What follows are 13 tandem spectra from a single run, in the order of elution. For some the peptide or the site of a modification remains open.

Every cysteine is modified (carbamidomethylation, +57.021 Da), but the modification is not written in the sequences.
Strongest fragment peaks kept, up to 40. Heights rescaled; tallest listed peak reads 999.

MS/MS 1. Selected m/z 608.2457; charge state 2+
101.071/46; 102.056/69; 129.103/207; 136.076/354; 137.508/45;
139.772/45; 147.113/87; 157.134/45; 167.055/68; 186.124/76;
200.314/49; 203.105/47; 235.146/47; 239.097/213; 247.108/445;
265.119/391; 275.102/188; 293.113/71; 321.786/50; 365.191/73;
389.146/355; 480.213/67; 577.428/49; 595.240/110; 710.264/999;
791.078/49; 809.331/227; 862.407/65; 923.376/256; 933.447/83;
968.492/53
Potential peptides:
- EYNVN[+0.9840]DDSMK - 99%
Modifications: deamidation on N5 | Intensity explained: 69% | Cleavages seen: 6 of 9 | Species: Homo sapiens | Neutral mass: 1214.477 Da
What each peak is: 710.264 (y6) | 265.119 (a2) | 389.146 (b3-H2O) | 136.076 (immonium Y) | 923.376 (y8) | 809.331 (y7) | 129.103 (y1-H2O) | 275.102 (b2-H2O) | 595.240 (y5) | 147.113 (y1) | 293.113 (b2) | 102.056 (a1) | 480.213 (y4)

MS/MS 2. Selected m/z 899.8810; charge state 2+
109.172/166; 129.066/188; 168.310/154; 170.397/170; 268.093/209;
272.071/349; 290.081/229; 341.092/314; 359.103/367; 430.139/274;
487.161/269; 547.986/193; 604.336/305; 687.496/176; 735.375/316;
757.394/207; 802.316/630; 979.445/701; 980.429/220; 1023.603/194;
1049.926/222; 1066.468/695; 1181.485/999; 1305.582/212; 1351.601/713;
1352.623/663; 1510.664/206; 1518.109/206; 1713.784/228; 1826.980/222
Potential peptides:
- ECSAGLDSN[+0.9840]EMSLQEK - 90%
Modifications: deamidation on N9 | Intensity explained: 60% | Cleavages seen: 7 of 15 | Species: Homo sapiens | Neutral mass: 1797.747 Da
What each peak is: 1181.485 (y10) | 1351.601 (y12) | 979.445 (y8) | 1066.468 (y9) | 802.316 (b8-H2O) | 359.103 (b3-H2O) | 272.071 (b2-H2O) | 735.375 (y6) | 604.336 (y5) | 430.139 (b4-H2O) | 487.161 (b5-H2O) | 290.081 (b2) | 129.066 (internal AG)

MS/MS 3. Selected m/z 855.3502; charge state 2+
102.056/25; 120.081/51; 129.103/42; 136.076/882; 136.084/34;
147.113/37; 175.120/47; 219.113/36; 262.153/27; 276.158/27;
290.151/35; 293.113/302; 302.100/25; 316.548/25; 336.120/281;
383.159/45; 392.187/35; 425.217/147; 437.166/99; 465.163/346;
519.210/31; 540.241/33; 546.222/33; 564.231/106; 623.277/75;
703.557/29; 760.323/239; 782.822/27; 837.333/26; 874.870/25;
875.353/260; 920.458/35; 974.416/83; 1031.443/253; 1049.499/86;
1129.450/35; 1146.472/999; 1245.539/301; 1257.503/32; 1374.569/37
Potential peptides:
- GDYEVN[+0.9840]GVDGYDYSR - 99%
Modifications: deamidation on N6 | Intensity explained: 87% | Cleavages seen: 11 of 14 | Species: Homo sapiens | Neutral mass: 1708.686 Da
What each peak is: 1146.472 (y10) | 136.076 (immonium Y) | 465.163 (b4) | 293.113 (internal YE) | 1245.539 (y11) | 336.120 (b3) | 875.353 (y7) | 1031.443 (y9) | 760.323 (y6) | 425.217 (y3) | 564.231 (b5) | 437.166 (a4) | 974.416 (y8) | 623.277 (y11²⁺) | 175.120 (y1) | 1374.569 (y12) | 1129.450 (y10-NH3) | 546.222 (b5-H2O) | 540.241 (y4) | 262.153 (y2) | 102.056 (immonium E)

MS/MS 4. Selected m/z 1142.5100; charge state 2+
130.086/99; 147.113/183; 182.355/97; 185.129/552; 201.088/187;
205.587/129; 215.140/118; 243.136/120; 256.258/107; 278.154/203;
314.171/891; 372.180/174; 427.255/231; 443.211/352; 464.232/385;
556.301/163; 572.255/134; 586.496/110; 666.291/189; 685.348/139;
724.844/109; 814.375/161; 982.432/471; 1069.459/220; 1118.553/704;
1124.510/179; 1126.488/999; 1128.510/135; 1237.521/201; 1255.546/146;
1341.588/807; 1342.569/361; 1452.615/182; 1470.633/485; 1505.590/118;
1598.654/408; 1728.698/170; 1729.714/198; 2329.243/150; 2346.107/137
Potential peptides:
- IAELEEEQSQGSTTNSDWMK picked at isotope +1 - 55%
- IAELEEEQSQ[+0.9840]GSTTNSDWMK - 25%
- IAELEEEQ[+0.9840]SQGSTTNSDWMK - 10%
Species: Homo sapiens | Neutral mass: 2283.005 Da (M+1 peak)
What each peak is under the best match: 1126.488 (y10) | 314.171 (b3) | 1341.588 (y12) | 185.129 (b2) | 982.432 (y8) | 1598.654 (y14) | 464.232 (y3) | 427.255 (b4) | 1069.459 (y9) | 278.154 (y2) | 1237.521 (y11-NH3) | 666.291 (y5) | 201.088 (internal AE) | 147.113 (y1) | 1452.615 (y13-NH3) | 372.180 (internal ELE) | 556.301 (b5) | 814.375 (b7) | 685.348 (b6) | 243.136 (internal EL) | 215.140 (internal EL-CO) | 130.086 (y1-NH3)

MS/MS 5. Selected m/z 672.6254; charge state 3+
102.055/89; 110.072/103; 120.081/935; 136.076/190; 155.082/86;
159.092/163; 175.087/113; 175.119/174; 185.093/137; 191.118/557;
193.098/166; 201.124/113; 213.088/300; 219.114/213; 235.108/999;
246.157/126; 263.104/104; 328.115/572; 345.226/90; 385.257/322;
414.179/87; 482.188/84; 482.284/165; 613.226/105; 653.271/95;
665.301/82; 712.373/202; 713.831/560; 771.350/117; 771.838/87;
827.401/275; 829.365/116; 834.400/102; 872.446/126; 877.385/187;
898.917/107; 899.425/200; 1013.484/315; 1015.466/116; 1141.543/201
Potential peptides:
- DFPDDPGMQWDTEHVAR - 99%
Modifications: none | Intensity explained: 70% | Cleavages seen: 12 of 16 | Species: Homo sapiens | Neutral mass: 2014.854 Da
What each peak is: 235.108 (a2) | 120.081 (immonium F) | 328.115 (internal PDD) | 713.831 (y12²⁺) | 1013.484 (y8) | 213.088 (internal PD) | 827.401 (y7) | 712.373 (y6) | 1141.543 (y9) | 877.385 (y15²⁺) | 175.119 (y1) | 482.284 (y4) | 159.092 (immonium W) | 185.093 (internal PD-CO) | 246.157 (y2) | 771.350 (y13²⁺) | 613.226 (internal PDDPGM) | 263.104 (b2) | 110.072 (immonium H) | 345.226 (y3) | 102.055 (immonium E) | 414.179 (internal PGMQ) | 155.082 (internal PG) | 482.188 (internal PDDPG) | 665.301 (y11²⁺)

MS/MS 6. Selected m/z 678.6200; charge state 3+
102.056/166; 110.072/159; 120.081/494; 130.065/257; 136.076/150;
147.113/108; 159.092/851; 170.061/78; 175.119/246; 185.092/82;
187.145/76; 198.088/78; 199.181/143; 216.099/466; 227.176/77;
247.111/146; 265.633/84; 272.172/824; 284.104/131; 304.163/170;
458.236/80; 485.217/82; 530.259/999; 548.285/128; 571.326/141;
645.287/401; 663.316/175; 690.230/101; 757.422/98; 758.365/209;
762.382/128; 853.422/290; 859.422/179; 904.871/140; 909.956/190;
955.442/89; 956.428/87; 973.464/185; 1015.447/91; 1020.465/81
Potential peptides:
- WNDNCPSWNTIDPEER picked at isotope +1 - 85%
Modifications: only the fixed ones | Intensity explained: 54% | Cleavages seen: 8 of 15 | Species: Homo sapiens | Neutral mass: 2032.838 Da (M+1 peak)
What each peak is: 530.259 (y4) | 159.092 (immonium W) | 216.099 (internal NT) | 645.287 (y5) | 175.119 (y1) | 758.365 (y6) | 973.464 (y8) | 859.422 (y7) | 663.316 (y11-H2O²⁺) | 304.163 (y2) | 102.056 (immonium E) | 284.104 (b2-NH3) | 690.230 (b5) | 956.428 (y8-NH3) | 265.633 (y4²⁺) | 185.092 (internal PS) | 485.217 (internal PSWN) | 198.088 (internal NT-H2O)

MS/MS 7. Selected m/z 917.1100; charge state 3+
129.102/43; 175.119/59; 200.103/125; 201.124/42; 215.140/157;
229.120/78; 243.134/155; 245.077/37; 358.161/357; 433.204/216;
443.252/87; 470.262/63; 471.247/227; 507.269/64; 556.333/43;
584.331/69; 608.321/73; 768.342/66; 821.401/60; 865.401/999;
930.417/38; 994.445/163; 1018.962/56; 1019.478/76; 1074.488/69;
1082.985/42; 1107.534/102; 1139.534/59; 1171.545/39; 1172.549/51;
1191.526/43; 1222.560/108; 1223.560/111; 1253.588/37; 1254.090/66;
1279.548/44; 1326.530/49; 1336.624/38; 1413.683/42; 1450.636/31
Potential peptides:
- IEDLLQSEENKNLDLEPCTGFQR picked at isotope +1 - 90%
Modifications: only the fixed ones | Intensity explained: 89% | Cleavages seen: 16 of 22 | Species: Homo sapiens | Neutral mass: 2748.308 Da (M+1 peak)
What each peak is: 865.401 (y7) | 358.161 (b3) | 471.247 (b4) | 433.204 (y7²⁺) | 994.445 (y8) | 215.140 (a2) | 243.134 (b2) | 1223.560 (b21²⁺) | 1222.560 (y10) | 1107.534 (y9) | 443.252 (a4) | 229.120 (internal DL) | 608.321 (y5) | 584.331 (b5) | 1074.488 (y18-NH3²⁺) | 768.342 (y6) | 1254.090 (y21²⁺ 13C) | 507.269 (y4) | 470.262 (internal DLLQ) | 821.401 (b14²⁺) | 1139.534 (y19²⁺) | 175.119 (y1) | 1018.962 (y17²⁺) | 1172.549 (b10 13C) | 556.333 (a5) | 1082.985 (y18²⁺) | 201.124 (internal DL-CO) | 1413.683 (b12) | 1171.545 (b10) | 1253.588 (y21²⁺) | 245.077 (internal ED)

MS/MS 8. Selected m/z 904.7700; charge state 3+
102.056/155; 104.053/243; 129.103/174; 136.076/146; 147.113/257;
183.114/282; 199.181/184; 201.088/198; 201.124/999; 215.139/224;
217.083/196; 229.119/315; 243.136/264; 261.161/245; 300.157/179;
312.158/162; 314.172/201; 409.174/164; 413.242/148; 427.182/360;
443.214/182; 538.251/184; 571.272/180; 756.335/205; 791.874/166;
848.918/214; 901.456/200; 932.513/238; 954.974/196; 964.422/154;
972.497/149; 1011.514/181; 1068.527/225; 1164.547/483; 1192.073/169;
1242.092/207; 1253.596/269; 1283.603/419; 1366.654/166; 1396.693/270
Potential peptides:
- EVTDMNLNVINEGGIDKLGEYMEK picked at isotope +1 - 90%
Modifications: none | Intensity explained: 42% | Cleavages seen: 6 of 23 | Species: Homo sapiens | Neutral mass: 2711.288 Da (M+1 peak)
What each peak is: 201.124 (a2) | 427.182 (b4-H2O) | 229.119 (b2) | 147.113 (y1) | 104.053 (immonium M) | 1068.527 (y19²⁺) | 1242.092 (y22²⁺) | 954.974 (y17²⁺) | 1011.514 (y18²⁺) | 300.157 (internal LGE) | 129.103 (y1-H2O) | 791.874 (y14²⁺) | 312.158 (b3-H2O) | 102.056 (a1) | 136.076 (immonium Y)

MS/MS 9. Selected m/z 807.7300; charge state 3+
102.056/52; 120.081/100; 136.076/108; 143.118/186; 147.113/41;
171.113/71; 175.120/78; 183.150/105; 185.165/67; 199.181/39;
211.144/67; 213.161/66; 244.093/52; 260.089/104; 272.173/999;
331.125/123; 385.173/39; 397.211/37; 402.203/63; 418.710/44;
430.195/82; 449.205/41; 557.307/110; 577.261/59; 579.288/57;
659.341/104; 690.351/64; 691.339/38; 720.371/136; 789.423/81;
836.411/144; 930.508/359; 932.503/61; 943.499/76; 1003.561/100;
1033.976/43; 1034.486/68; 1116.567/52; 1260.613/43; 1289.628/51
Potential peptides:
- SGDAVFLVNEGAGSGEPLYGLDPR picked at isotope +1 - 75%
- SGDAVFLVN[+0.9840]EGAGSGEPLYGLDPR - 15%
Deamidation and a 13C precursor both add about 1 Da.
Species: Homo sapiens | Neutral mass: 2420.168 Da (M+1 peak)
What each peak is under the best match: 272.173 (y2) | 930.508 (y8) | 143.118 (internal AV-CO) | 720.371 (y6) | 331.125 (b4) | 557.307 (y5) | 136.076 (immonium Y) | 183.150 (internal PL-CO) | 659.341 (internal PLYGLD) | 260.089 (b3) | 120.081 (immonium F) | 430.195 (b5) | 789.423 (b8) | 175.120 (y1) | 171.113 (internal AV) | 211.144 (internal PL) | 185.165 (internal LV-CO) | 213.161 (internal LV) | 690.351 (b7) | 402.203 (a5) | 577.261 (b6) | 1116.567 (y10) | 244.093 (internal NE) | 102.056 (immonium E) | 449.205 (internal YGLD) | 397.211 (internal GEPL)

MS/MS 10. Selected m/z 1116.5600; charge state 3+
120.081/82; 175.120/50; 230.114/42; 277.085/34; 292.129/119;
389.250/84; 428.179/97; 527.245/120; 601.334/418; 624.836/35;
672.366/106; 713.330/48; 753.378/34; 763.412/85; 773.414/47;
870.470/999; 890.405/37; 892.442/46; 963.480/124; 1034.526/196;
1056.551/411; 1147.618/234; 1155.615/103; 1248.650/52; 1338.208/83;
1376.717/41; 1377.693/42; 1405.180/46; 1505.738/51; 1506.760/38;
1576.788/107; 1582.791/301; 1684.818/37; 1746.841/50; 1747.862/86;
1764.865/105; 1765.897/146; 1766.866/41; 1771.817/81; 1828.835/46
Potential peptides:
- HNTPSLLEAALTQEASTPDSQVWPTAPDITR picked at isotope +1 - 90%
Modifications: none | Intensity explained: 83% | Cleavages seen: 18 of 30 | Species: Homo sapiens | Neutral mass: 3346.658 Da (M+1 peak)
What each peak is: 870.470 (y8) | 601.334 (y5) | 1056.551 (y9) | 1582.791 (y14) | 1147.618 (b11) | 1034.526 (b10) | 963.480 (b9) | 527.245 (internal PDSQV) | 1576.788 (b15) | 672.366 (y6) | 1764.865 (b17) | 1155.615 (y10) | 428.179 (internal PDSQ) | 1747.862 (b17-NH3) | 763.412 (b7) | 389.250 (y3) | 1248.650 (b12) | 1505.738 (b14) | 175.120 (y1) | 1746.841 (b17-H2O) | 713.330 (internal PDSQVW) | 773.414 (y7) | 892.442 (b8) | 230.114 (internal TQ) | 1376.717 (b13) | 624.836 (b12²⁺) | 753.378 (b14²⁺)

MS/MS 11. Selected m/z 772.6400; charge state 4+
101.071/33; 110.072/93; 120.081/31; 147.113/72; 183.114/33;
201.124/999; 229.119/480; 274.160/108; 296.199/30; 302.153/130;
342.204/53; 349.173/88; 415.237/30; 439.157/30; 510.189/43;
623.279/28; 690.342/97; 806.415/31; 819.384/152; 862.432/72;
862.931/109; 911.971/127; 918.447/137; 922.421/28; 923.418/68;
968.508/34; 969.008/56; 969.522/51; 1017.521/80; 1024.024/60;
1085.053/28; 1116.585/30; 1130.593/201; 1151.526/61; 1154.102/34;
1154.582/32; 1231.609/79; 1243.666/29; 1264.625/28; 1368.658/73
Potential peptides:
- DLIDEGHAATQLVNQLHDVVVENNLSDK picked at isotope +1 - 90%
Modifications: none | Intensity explained: 80% | Cleavages seen: 16 of 27 | Species: Homo sapiens | Neutral mass: 3086.531 Da (M+1 peak)
What each peak is: 201.124 (a2) | 229.119 (b2) | 819.384 (y7) | 918.447 (y8) | 911.971 (y16²⁺) | 862.931 (y15²⁺ 13C) | 690.342 (y6) | 110.072 (immonium H) | 349.173 (y3) | 1017.521 (y9) | 1231.609 (y11) | 1368.658 (y12) | 862.432 (y15²⁺) | 147.113 (y1) | 923.418 (b9 13C) | 1151.526 (b11) | 1024.024 (y18-NH3²⁺) | 969.008 (y17²⁺ 13C) | 342.204 (b3) | 968.508 (y17²⁺) | 1154.102 (y21²⁺) | 101.071 (immonium Q) | 439.157 (internal DEGH) | 1116.585 (y10) | 922.421 (b9) | 1085.053 (b20²⁺) | 1264.625 (b12)

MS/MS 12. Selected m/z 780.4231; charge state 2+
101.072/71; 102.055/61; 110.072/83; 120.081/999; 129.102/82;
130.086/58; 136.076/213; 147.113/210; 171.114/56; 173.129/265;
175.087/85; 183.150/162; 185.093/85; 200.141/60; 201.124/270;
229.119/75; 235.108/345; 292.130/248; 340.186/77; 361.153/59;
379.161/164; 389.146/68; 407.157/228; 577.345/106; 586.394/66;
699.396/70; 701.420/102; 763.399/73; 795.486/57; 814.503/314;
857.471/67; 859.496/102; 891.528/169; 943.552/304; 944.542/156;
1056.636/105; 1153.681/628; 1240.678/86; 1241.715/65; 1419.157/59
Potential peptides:
- GN[+0.9840]FSPLELDNVLLK - 99%
Modifications: deamidation on N2 | Intensity explained: 70% | Cleavages seen: 7 of 13 | Species: Homo sapiens | Neutral mass: 1558.832 Da
What each peak is: 120.081 (immonium F) | 1153.681 (y10) | 235.108 (internal FS) | 814.503 (y7) | 943.552 (y8) | 201.124 (internal LD-CO) | 292.130 (a3) | 407.157 (b4) | 147.113 (y1) | 379.161 (a4) | 577.345 (y10²⁺) | 1056.636 (y9) | 701.420 (y6) | 185.093 (internal SP) | 129.102 (y1-H2O) | 340.186 (internal PLE) | 229.119 (internal LD) | 389.146 (b4-H2O) | 586.394 (y5) | 102.055 (immonium E) | 130.086 (y1-NH3)

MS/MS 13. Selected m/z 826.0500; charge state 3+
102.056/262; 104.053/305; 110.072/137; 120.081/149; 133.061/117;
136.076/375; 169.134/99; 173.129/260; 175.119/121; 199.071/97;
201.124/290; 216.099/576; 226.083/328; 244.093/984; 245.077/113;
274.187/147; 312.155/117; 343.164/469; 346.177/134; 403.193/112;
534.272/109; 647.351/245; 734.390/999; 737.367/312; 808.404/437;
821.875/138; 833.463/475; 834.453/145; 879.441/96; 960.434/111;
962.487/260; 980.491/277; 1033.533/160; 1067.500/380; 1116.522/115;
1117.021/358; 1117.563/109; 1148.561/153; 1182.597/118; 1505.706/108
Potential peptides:
- NEVTLEFHQN[+0.9840]DDAEVSLMEVR - 55%
- NEVTLEFHQ[+0.9840]NDDAEVSLMEVR - 45%
Positional isomers that this scan does not fully resolve.
Species: Homo sapiens | Neutral mass: 2475.128 Da
What each peak is under the best match: 734.390 (y6) | 244.093 (b2) | 216.099 (a2) | 833.463 (y7) | 343.164 (b3) | 1067.500 (y18²⁺) | 1117.021 (y19²⁺) | 226.083 (b2-H2O) | 104.053 (immonium M) | 201.124 (internal VT) | 102.056 (immonium E) | 962.487 (y8) | 173.129 (internal VT-CO) | 647.351 (y5) | 1033.533 (y9) | 1148.561 (y10) | 120.081 (immonium F) | 274.187 (y2) | 110.072 (immonium H) | 175.119 (y1) | 960.434 (y16²⁺) | 534.272 (y4)

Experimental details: The specimen is from Homo sapiens. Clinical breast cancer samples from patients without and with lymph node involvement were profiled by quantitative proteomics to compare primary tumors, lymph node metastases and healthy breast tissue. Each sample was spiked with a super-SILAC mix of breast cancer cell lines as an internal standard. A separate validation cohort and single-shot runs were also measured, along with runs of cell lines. The sample: material: cell line. Proteolysis was carried out with trypsin. The technique used to fragment the peptides was HCD.